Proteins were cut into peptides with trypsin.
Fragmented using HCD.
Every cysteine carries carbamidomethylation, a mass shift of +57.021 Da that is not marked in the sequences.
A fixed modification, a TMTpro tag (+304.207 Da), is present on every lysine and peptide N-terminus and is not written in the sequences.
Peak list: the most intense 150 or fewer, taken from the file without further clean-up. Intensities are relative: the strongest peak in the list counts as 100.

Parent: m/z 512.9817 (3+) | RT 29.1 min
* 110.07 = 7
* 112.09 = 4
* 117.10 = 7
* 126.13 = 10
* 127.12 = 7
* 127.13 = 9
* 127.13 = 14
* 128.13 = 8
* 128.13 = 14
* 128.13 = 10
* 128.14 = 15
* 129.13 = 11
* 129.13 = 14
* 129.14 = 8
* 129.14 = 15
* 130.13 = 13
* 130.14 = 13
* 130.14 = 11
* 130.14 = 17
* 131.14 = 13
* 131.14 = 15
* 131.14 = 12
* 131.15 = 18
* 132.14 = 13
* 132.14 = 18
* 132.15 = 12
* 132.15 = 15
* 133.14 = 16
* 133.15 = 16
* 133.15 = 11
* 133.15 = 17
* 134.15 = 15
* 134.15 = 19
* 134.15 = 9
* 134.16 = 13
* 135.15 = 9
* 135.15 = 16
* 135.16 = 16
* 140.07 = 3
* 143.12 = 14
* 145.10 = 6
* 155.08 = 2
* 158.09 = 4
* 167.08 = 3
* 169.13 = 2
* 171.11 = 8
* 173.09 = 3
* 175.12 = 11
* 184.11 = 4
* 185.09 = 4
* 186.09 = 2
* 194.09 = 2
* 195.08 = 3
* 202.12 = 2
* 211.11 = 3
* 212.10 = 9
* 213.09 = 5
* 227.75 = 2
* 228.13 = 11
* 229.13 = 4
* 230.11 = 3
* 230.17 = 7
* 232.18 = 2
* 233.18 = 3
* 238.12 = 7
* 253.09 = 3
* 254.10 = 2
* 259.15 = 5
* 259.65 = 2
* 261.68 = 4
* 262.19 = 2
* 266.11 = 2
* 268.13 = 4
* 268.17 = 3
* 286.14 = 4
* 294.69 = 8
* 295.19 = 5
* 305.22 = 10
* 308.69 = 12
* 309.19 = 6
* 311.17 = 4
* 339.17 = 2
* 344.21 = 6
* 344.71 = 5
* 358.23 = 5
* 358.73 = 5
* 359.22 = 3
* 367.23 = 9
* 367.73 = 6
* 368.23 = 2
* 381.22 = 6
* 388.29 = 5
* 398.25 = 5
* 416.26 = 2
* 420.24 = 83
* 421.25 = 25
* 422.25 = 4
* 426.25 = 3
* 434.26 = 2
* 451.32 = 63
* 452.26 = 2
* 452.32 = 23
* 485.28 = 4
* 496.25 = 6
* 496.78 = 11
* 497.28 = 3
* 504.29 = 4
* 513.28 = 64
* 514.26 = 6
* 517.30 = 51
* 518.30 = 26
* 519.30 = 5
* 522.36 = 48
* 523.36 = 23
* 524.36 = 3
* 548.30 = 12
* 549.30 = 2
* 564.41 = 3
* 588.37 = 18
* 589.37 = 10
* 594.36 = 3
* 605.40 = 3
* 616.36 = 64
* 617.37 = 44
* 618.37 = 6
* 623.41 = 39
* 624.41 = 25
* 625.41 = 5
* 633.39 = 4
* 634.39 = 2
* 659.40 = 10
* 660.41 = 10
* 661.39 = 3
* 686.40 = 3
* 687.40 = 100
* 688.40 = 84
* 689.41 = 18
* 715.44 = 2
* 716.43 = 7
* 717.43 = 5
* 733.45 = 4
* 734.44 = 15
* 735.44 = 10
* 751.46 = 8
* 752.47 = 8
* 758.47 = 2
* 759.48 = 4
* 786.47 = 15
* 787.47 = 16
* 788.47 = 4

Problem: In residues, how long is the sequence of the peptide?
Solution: Residues: 9.

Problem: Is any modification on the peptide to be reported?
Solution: No, none to report.

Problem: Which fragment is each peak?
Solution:
y1 +K	451.32
y2 +A	522.36
y2++	261.68
y3 +T	623.41
y4 +Q	751.46
b1 +D	420.24
b2 +P	517.30
b3 +V	616.36
b4 +A	687.40
b5 +V	786.47
y3-H2O	605.40
y4-H2O	733.45
y4-NH3	734.44
y4-H2O++	367.23
a3	588.37
a4	659.40
a5	758.47
int(VA-CO)	143.12
int(TA-CO)	145.10
int(TA-H2O)	155.08
int(VA)	171.11
int(TA)	173.09
int(QT-CO)	202.12
int(QT-H2O)	212.10
int(VQ)	228.13
int(QT)	230.11
int(PVA)	268.17
intact tag	305.22
tag reporter	126.13
tag reporter	127.12
tag reporter	127.13
tag reporter	127.13
tag reporter	128.13
tag reporter	128.13
tag reporter	128.13
tag reporter	128.14
tag reporter	129.13
tag reporter	129.13
tag reporter	129.14
tag reporter	129.14
tag reporter	130.13
tag reporter	130.14
tag reporter	130.14
tag reporter	130.14
tag reporter	131.14
tag reporter	131.14
tag reporter	131.14
tag reporter	131.15
tag reporter	132.14
tag reporter	132.14
tag reporter	132.15
tag reporter	132.15
tag reporter	133.14
tag reporter	133.15
tag reporter	133.15
tag reporter	133.15
tag reporter	134.15
tag reporter	134.15
tag reporter	134.15
tag reporter	134.16
tag reporter	135.15
tag reporter	135.15
tag reporter	135.16
y2++ isotope	262.19
y4-H2O++ isotope	367.73
y4-H2O++ 2nd isotope	368.23
b1 isotope	421.25
b1 2nd isotope	422.25
y1 isotope	452.32
b2 isotope	518.30
b2 2nd isotope	519.30
y2 isotope	523.36
y2 2nd isotope	524.36
a3 isotope	589.37
b3 isotope	617.37
b3 2nd isotope	618.37
y3 isotope	624.41
y3 2nd isotope	625.41
b4 isotope	688.40
b4 2nd isotope	689.41
y4-NH3 isotope	735.44

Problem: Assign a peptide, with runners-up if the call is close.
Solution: DPVAVQTAK, high

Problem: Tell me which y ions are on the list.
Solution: y1, y2, y3 and y4.

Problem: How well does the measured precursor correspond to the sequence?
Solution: The mass error is +4.2 ppm, as the calculated m/z is 512.9796.

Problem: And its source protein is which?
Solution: Serine/threonine-protein kinase VRK2 (VRK2, Q86Y07), residues 256 to 264.

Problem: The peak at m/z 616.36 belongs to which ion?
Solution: m/z 616.36 represents b3, namely the first 3 residues (DPV), charge 1+.